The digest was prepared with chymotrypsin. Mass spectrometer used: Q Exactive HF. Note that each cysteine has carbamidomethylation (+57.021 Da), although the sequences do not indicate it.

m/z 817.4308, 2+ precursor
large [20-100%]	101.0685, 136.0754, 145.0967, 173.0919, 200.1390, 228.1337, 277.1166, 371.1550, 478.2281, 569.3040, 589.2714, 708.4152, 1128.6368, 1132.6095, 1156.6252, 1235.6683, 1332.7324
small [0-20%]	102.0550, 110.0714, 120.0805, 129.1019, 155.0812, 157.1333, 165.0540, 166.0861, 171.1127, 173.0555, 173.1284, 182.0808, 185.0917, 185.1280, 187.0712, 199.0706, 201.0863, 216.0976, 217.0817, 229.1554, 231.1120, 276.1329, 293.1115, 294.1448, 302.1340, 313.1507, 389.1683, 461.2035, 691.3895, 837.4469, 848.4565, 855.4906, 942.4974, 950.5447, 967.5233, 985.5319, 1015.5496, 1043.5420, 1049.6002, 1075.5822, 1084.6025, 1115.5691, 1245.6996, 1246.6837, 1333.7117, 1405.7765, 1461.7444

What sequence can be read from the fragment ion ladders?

The precursor's neutral mass is 1632.847 Da, given m/z 817.4308 and charge 2+.

y ladder, starting at 19.018 for water plus a proton, read from the C-terminus:
y1 166.0861: +147.0683 = F
y2 294.1448: +128.0587 = Q
y4 478.2281: +184.0833 = a gap (could be P + S, in either order)
y ion 848.4565: +370.2284 = an unread stretch
y ion 1075.5822: +227.1257 = a gap (could be A + R, or L/I + N, or Q + V, in either order)
y ion 1132.6095: +57.0273 = G
y ion 1245.6996: +113.0901 = L/I
y ion 1332.7324: +87.0328 = S
The whole peptide (MH+) lies 301.12 above the last y ion, matching a gap (could be D + W, in either order)

From the N-terminus, the b series, with one proton (1.007) as its origin:
b2 173.0919: +172.0846 = a gap (could be A + T, in either order)
b3 302.1340: +129.0421 = E
b4 389.1683: +87.0343 = S
b ion 942.4974: +553.3291 = an unread stretch
b ion 1043.5420: +101.0446 = T
b ion 1156.6252: +113.0832 = L/I

Given the precursor mass, the b ion at 942.4974 and the y ion at 848.4565 break bonds that are 156.09 apart: R

Reading, N- to C-terminus: <172.0846>ESLG<227.1257>RTL<184.0833>QF (unresolved stretches are given as masses). L stands for leucine or isoleucine, which have the same mass.

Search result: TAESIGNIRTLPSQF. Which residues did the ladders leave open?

- TA: calculated 172.085, observed 172.0846
- NI: calculated 227.127, observed 227.1257
- PS: calculated 184.085, observed 184.0833
The whole peptide comes to 1632.847 Da, against 1632.847 measured.

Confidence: secure, 99%
Fragment matches: {"102.0550": "imm E", "120.0805": "imm F", "145.0967": "a2", "155.0812": "b2-H2O", "166.0861": "y1", "171.1127": "int. IG", "173.0919": "b2", "185.0917": "int. PS", "199.0706": "int. ES-H2O", "200.1390": "int. NI-CO", "201.0863": "int. AE", "216.0976": "int. SQ", "217.0817": "int. ES", "228.1337": "int. NI", "276.1329": "y2-H2O", "277.1166": "y2-NH3", "294.1448": "y2", "302.1340": "b3", "313.1507": "int. PSQ", "371.1550": "b4-H2O", "389.1683": "b4", "461.2035": "y4-NH3", "478.2281": "y4", "848.4565": "y7", "942.4974": "b9", "1015.5496": "a10", "1043.5420": "b10", "1075.5822": "y9", "1115.5691": "y10-NH3", "1128.6368": "a11", "1132.6095": "y10", "1156.6252": "b11", "1235.6683": "b12-H2O", "1245.6996": "y11", "1332.7324": "y12", "1461.7444": "y13"}